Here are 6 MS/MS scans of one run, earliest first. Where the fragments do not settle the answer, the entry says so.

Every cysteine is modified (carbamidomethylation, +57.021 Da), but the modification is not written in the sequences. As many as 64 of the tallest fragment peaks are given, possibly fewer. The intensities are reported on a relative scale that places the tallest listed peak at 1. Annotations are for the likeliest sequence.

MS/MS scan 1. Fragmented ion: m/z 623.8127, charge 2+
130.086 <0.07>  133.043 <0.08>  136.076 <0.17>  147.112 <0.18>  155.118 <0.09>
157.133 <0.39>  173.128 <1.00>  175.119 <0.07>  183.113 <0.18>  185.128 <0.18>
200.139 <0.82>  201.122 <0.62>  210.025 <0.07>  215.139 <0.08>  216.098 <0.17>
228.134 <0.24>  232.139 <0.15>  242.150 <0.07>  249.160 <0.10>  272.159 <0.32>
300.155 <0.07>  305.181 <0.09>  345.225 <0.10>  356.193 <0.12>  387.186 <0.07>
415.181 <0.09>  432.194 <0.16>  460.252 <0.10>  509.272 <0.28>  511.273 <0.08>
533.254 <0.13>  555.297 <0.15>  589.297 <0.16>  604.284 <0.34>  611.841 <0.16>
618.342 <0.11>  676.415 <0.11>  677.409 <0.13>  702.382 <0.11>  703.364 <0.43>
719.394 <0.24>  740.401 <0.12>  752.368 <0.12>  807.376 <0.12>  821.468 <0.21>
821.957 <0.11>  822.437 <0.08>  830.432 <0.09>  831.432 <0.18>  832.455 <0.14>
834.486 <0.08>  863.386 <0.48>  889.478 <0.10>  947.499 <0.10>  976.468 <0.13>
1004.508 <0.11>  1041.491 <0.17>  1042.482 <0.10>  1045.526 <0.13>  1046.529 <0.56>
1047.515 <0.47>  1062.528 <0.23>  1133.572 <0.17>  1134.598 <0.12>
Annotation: 175.119 (y1), 232.139 (y2), 345.225 (y3), 460.252 (y4), 589.297 (y5), 702.382 (y6), 831.432 (y7), 1046.529 (y9), 201.122 (b2), 183.113 (b2-H2O), 173.128 (a2), 415.181 (int EDLG)
Match: TVSQQ(+0.98)LEDLGR - tentative, 60% / TVSQ(+0.98)QLEDLGR - speculative, 30%
The site of the modification is ambiguous.
Neutral mass: 1245.611 Da

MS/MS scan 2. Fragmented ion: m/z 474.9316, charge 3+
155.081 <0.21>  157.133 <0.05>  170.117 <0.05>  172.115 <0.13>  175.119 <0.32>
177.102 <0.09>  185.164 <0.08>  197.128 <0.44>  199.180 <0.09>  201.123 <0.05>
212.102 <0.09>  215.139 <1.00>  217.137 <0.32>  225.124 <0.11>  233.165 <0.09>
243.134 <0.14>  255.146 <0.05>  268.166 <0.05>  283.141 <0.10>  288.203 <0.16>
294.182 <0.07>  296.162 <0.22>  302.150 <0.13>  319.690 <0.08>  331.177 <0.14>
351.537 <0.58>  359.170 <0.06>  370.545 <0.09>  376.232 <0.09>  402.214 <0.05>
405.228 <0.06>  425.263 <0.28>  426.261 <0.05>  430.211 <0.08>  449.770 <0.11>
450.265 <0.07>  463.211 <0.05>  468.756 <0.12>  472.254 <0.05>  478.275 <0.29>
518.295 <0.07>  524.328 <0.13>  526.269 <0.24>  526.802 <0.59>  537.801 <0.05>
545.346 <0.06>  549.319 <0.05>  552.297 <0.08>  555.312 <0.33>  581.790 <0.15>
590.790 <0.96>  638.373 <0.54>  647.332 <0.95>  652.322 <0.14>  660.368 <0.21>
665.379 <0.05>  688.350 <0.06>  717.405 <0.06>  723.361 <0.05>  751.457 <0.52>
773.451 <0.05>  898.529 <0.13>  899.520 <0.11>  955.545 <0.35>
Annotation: 175.119 (y1), 288.203 (y2), 425.263 (y3), 524.328 (y4), 638.373 (y5), 319.690 (y5++), 751.457 (y6), 376.232 (y6++), 898.529 (y7), 449.770 (y7++), 955.545 (y8), 478.275 (y8++), 526.802 (y9++), 555.312 (y10++), 370.545 (y10+++), 243.134 (b2), 518.295 (y9-NH3++), 225.124 (b2-H2O), 296.162 (b3-H2O), 215.139 (a2), 155.081 (int GP), 212.102 (int GPG), 283.141 (int AGPG), 302.150 (int PGF), 359.170 (int GPGF)
Match: EIAGPGFINVHLR - firm, 99%
Bonds covered: 11 of 12
Neutral mass: 1421.773 Da
Peptide ends: one end was not made by the enzyme

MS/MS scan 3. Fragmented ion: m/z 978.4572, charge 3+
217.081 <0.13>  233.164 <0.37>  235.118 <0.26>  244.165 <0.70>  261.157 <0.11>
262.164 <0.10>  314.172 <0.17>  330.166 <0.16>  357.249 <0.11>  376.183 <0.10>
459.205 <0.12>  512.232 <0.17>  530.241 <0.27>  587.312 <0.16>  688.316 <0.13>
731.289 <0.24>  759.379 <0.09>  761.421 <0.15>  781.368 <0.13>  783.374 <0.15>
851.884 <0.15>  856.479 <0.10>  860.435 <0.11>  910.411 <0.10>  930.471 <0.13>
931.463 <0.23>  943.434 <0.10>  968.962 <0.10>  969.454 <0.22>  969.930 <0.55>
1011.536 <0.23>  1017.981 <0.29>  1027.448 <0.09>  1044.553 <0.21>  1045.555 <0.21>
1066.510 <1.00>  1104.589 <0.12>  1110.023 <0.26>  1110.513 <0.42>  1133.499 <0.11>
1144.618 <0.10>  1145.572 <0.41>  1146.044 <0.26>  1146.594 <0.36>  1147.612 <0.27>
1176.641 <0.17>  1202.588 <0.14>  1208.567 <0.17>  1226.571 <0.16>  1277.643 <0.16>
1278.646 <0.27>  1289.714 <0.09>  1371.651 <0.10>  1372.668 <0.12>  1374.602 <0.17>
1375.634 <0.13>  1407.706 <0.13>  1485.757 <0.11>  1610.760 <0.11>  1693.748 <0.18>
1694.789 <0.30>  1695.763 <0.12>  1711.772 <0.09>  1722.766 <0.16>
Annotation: nothing assigned
Match: no confident match
Neutral mass: 2932.350 Da

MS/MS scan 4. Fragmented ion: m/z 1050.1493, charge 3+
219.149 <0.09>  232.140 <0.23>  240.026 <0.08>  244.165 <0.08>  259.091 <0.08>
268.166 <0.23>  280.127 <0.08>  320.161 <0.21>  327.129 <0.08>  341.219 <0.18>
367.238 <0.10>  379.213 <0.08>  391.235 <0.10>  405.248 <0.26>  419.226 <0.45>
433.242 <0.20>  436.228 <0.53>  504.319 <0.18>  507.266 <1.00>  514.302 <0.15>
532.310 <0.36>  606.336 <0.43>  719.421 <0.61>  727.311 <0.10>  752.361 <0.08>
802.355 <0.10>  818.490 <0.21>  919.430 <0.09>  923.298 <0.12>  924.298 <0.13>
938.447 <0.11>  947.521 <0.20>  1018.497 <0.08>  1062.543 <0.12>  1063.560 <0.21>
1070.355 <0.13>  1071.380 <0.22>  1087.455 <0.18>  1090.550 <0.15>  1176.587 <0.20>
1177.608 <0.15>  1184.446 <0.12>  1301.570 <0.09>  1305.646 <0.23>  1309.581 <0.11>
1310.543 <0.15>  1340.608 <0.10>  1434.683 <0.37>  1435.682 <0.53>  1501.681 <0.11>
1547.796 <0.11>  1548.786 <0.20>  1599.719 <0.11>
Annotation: 1305.646 (y11), 1434.683 (y12), 919.430 (y16++), 1310.543 (b12), 1087.455 (b20++), 1435.682 (y12 iso1)
Match: EPSQPPYSAEHSTTSNETETSGRNKEQR at M+1 - tentative, 55% / anything else - tentative, 45%
Neutral mass: 3147.426 Da (M+1 peak)

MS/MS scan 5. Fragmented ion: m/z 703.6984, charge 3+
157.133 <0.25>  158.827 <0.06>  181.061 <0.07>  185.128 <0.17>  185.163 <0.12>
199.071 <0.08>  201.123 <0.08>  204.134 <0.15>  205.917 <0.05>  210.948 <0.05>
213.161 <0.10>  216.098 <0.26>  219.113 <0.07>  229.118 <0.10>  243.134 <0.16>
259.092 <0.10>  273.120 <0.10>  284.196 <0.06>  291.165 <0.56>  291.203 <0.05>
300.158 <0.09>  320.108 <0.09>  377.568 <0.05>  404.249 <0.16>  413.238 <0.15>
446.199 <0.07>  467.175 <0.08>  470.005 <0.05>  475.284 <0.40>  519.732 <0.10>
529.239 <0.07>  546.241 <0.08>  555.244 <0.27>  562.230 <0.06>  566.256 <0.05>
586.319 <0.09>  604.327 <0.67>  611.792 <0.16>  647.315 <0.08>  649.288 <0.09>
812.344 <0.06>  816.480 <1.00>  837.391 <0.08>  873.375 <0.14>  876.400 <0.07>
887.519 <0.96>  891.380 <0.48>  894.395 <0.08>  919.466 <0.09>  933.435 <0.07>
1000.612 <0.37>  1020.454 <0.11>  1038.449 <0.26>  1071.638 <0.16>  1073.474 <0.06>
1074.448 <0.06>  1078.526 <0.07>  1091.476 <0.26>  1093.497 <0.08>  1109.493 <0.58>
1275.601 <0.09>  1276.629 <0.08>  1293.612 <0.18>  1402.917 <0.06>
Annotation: 204.134 (y2), 291.165 (y3), 404.249 (y4), 475.284 (y5), 604.327 (y6), 816.480 (y8), 887.519 (y9), 1000.612 (y10), 1071.638 (y11), 216.098 (b2), 273.120 (b3), 891.380 (b9), 1038.449 (b10), 1109.493 (b11), 1293.612 (b13), 586.319 (y6-H2O), 199.071 (b2-NH3), 873.375 (b9-H2O), 1020.454 (b10-H2O), 1091.476 (b11-H2O), 1275.601 (b13-H2O), 157.133 (int AL-CO), 185.128 (int AL), 185.163 (int IV-CO), 201.123 (int LS), 213.161 (int IV), 219.113 (int FA), 229.118 (int VE), 284.196 (int AIV), 413.238 (int AIVE)
Match: SQGPGTSFEFALAIVEALSGK - firm, 99%
Bonds covered: 12 of 20
Neutral mass: 2108.073 Da
Peptide ends: one end was not made by the enzyme

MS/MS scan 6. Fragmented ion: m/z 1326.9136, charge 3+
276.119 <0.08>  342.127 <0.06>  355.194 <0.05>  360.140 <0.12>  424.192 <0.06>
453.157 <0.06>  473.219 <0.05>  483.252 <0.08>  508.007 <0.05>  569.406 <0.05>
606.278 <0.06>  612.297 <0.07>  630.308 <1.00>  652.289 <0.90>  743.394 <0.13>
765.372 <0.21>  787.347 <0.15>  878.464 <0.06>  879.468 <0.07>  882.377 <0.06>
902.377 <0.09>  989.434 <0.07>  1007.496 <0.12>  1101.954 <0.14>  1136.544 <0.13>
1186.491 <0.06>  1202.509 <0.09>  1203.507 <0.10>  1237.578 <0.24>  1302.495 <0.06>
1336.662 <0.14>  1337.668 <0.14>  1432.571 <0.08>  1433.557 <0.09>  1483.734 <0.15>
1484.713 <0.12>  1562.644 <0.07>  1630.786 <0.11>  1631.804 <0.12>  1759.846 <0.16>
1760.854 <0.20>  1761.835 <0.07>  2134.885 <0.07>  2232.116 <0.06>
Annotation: 276.119 (y2), 630.308 (y6), 743.394 (y7), 1007.496 (y9), 1136.544 (y10), 1237.578 (y11), 1336.662 (y12), 1483.734 (y13), 1630.786 (y14), 1759.846 (y15), 787.347 (b8), 902.377 (b9), 1202.509 (b12), 1432.571 (b14), 612.297 (y6-H2O), 342.127 (int EET-H2O), 360.140 (int EET), 483.252 (int PLGSQ), 1203.507 (b12 iso1), 1337.668 (y12 iso1), 1760.854 (y15 iso1)
Match: GGVDTDELDSNVDDWEEETIEFFVTEEIIPLGSQE plus a sodium ion in place of a proton (+21.982 Da), site not determined - tentative, 40% / anything else - tentative, 60%
Neutral mass: 3977.719 Da

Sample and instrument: The specimen is from Cricetulus griseus. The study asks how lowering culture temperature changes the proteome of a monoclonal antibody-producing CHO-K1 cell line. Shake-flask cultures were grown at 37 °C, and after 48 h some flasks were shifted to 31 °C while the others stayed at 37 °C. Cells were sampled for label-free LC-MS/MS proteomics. Conditions of this sample: strain: CHO-K1 (monoclonal antibody producing); material: cells; medium: SFM-II; treatment: temperature shift to 31 °C. Digested with trypsin. Tandem mass spectra were obtained on Orbitrap Eclipse by means of HCD fragmentation.